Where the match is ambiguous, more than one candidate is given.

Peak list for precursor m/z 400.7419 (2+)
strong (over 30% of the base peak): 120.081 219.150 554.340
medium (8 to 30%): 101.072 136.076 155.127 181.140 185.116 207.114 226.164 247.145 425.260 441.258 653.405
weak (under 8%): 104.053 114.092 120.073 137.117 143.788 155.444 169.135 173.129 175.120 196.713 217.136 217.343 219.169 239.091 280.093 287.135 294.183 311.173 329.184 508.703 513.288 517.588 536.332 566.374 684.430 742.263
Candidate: FVLSQAK(+8)
Confidence: 0.99
Also possible: none in contention
PTMs: a heavy SILAC label on K7
Elemental formula: C31[13C]6H61N7[15N]2O10
Mass error: +1.1 ppm
Intensity explained: 66%
Bonds covered: 5 of 6
Protein's organism: Homo sapiens
Measured neutral mass: 799.469 Da
Order not shown by the fragments: S4-Q5
Peak assignments:
* 101.072 = immonium Q
* 120.081 = immonium F
* 137.117 = y(1)-H2O
* 155.127 = y(1)
* 219.150 = a(2)
* 226.164 = y(2)
* 247.145 = b(2)
* 287.135 = internal-SQA
* 311.173 = internal-LSQ-H2O
* 329.184 = internal-LSQ
* 441.258 = y(4)
* 536.332 = y(5)-H2O
* 554.340 = y(5)
* 653.405 = y(6)

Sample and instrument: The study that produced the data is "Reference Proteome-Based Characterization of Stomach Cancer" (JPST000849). Organism of origin: Homo sapiens. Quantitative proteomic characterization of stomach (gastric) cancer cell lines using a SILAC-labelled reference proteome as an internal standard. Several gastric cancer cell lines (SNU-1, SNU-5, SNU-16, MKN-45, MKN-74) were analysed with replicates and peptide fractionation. Recorded for this sample: strain: MKN-74; material: cells; health: stomach cancer; fraction: fraction 7. Protease: trypsin. The mass spectrometer used was Q Exactive, with HCD as the fragmentation method.